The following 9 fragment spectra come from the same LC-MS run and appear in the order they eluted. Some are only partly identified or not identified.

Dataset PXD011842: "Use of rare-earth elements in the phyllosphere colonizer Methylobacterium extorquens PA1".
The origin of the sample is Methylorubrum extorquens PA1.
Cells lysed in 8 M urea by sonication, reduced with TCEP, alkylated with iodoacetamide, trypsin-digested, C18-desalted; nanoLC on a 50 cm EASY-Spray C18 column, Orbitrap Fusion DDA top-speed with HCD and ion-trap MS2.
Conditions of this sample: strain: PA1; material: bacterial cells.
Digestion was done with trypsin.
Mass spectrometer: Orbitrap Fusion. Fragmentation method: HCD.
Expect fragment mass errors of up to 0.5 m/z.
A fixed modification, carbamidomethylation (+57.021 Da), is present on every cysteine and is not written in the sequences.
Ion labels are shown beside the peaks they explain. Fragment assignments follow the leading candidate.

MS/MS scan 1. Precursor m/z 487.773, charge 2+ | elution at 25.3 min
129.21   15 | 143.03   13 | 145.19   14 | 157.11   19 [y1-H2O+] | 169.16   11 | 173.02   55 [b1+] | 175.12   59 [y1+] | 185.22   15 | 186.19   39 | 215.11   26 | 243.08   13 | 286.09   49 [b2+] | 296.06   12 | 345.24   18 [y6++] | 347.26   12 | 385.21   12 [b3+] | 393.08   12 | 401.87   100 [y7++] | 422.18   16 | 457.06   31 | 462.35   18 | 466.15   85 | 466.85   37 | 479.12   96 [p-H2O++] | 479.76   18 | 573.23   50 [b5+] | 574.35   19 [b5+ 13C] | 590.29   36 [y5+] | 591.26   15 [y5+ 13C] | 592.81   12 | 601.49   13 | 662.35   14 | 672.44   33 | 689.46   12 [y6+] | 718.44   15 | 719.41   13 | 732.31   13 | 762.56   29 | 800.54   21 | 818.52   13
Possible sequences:
1. [+43.0058]-EIVSTARR	0.90
Bonds covered: 5 of 7
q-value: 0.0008
Protein's organism: Methylorubrum extorquens
Observed mass: 973.531 Da

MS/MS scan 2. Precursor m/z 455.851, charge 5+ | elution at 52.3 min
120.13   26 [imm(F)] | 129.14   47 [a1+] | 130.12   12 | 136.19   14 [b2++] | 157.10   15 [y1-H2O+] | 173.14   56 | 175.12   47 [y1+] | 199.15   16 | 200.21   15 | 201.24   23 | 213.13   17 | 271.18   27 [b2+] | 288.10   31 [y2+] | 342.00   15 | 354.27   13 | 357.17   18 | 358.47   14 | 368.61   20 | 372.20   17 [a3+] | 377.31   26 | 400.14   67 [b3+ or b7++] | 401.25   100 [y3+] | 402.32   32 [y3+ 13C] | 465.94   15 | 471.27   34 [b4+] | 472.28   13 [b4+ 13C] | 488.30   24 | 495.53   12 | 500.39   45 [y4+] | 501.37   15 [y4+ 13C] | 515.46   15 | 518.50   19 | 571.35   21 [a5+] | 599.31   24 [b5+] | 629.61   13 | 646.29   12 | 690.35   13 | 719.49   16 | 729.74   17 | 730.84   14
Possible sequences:
1. RNEAQTVAEKLDGQSFVLIR as its M+1 isotope	0.90
Bonds covered: 7 of 19
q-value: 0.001
Protein's organism: Methylorubrum extorquens
Observed mass: 2274.219 Da (M+1 peak)

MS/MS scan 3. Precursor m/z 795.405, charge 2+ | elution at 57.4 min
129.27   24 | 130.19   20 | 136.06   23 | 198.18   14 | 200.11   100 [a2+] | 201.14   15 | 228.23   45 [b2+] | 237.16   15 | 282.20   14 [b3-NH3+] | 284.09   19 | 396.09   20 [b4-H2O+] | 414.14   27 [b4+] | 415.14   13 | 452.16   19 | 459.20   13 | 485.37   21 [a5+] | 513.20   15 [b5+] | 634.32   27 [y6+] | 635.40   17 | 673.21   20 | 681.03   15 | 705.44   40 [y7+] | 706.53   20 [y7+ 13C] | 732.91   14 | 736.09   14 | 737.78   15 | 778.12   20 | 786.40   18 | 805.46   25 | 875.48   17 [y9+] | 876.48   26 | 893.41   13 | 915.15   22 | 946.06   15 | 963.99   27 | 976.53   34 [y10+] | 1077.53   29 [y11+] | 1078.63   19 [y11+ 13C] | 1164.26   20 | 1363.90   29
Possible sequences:
1. NIADVTTAVAN[+0.9840]GDLSK	0.85
Bonds covered: 7 of 15
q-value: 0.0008
Observed mass: 1588.795 Da

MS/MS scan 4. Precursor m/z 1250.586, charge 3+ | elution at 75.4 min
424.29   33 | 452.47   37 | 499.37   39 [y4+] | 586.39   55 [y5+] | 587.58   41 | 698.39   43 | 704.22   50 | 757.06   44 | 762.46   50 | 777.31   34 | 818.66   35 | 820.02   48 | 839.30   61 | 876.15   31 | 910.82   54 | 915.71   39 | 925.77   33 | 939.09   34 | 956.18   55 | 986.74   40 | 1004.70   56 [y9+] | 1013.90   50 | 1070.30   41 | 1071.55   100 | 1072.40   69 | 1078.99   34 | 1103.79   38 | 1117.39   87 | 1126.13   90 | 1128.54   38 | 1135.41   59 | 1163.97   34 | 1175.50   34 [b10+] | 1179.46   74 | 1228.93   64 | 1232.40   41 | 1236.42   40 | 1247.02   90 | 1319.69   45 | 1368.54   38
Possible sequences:
1. NVCTHCSVGCTVTAEVVNGVWVGQEPSYASPINR as its M+2 isotope	0.55
Observed mass: 3748.736 Da (M+2 peak)

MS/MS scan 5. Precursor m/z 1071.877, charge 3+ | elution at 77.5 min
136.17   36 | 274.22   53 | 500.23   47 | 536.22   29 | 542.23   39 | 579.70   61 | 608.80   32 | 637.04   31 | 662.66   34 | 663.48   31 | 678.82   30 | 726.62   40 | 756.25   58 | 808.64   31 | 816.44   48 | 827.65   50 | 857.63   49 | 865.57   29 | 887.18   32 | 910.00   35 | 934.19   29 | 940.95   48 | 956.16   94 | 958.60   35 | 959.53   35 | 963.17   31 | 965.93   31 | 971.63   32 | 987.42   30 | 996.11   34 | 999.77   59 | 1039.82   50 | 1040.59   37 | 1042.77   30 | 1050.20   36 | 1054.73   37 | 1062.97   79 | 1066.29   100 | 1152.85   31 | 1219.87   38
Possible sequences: unassigned
Observed mass: 3212.609 Da

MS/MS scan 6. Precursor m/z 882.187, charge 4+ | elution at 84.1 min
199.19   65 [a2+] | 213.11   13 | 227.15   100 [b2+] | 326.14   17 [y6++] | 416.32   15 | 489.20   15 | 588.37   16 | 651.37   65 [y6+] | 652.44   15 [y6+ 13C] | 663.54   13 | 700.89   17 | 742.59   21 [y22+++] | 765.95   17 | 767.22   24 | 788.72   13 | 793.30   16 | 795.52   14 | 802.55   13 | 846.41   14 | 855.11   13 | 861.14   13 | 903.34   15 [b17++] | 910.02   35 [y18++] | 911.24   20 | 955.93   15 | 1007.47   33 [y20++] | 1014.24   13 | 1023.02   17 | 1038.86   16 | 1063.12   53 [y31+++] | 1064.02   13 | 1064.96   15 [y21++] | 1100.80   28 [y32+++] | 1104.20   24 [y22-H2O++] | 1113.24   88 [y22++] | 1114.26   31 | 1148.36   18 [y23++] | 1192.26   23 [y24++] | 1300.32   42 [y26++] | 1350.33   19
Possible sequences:
1. LLLPDLYVSESAPN[+0.9840]GHPFAHAGGSGSWIGANYAR	0.60
Observed mass: 3524.719 Da

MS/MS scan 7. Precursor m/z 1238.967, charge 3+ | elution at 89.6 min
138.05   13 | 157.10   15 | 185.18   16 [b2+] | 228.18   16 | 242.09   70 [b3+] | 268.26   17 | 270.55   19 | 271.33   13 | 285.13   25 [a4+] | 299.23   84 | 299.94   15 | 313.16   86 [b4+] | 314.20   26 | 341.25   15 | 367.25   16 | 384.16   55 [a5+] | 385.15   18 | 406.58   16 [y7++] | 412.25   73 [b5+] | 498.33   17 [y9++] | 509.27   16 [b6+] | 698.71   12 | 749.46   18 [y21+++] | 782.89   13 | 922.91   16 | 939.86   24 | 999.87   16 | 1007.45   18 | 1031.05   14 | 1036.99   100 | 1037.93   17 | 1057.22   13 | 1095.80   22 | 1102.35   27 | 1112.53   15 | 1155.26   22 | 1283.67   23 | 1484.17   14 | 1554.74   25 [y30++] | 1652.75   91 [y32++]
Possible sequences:
1. AIGAVPVPTVMN[+0.9840]GGGFGPTGNDYYGNVLLATPQGPRR	0.25
2. AIGAVPVPTVMNGGGFGPTGNDYYGN[+0.9840]VLLATPQGPRR	0.25
3. AIGAVPVPTVMNGGGFGPTGN[+0.9840]DYYGNVLLATPQGPRR	0.15
4. AIGAVPVPTVMNGGGFGPTGNDYYGNVLLATPQGPRR as its M+1 isotope	0.10
Observed mass: 3713.879 Da

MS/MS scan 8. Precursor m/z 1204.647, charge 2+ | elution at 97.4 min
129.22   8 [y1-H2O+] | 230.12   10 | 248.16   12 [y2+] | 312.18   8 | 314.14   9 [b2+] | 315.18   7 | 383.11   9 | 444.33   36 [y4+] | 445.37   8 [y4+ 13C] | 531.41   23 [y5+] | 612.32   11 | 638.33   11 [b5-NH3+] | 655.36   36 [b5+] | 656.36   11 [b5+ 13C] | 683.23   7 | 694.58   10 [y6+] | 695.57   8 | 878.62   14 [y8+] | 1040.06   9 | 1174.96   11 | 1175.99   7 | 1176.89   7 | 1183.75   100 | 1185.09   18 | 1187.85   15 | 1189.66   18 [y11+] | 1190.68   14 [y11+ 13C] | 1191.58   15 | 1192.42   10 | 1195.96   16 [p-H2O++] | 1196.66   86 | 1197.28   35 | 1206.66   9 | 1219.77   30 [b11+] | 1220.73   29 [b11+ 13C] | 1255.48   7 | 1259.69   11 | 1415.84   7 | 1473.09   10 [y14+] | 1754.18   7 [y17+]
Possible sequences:
1. [+43.0058]-NRPEDAPIGLIPVDALYSPVTK	0.35
Observed mass: 2407.279 Da

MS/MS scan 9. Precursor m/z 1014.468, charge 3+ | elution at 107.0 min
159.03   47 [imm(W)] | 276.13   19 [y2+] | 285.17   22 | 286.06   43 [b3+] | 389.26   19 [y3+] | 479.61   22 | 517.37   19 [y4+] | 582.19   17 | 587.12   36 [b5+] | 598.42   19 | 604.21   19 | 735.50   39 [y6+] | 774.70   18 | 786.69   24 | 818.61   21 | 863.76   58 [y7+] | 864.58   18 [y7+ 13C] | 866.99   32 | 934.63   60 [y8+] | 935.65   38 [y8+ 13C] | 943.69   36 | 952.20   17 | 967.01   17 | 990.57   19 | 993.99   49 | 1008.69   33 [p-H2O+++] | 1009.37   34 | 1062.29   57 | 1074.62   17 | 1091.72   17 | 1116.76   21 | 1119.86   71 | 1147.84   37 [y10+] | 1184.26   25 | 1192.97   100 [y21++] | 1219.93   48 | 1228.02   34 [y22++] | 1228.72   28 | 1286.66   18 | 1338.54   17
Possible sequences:
1. DGLWDAFN[+0.9840]GYHMGQTAENVAQAFQLTR	0.35
2. DGLWDAFNGYHMGQ[+0.9840]TAENVAQAFQLTR	0.30
3. DGLWDAFNGYHMGQTAEN[+0.9840]VAQAFQLTR	0.10
Positional isomers that this scan does not fully resolve.
Observed mass: 3040.382 Da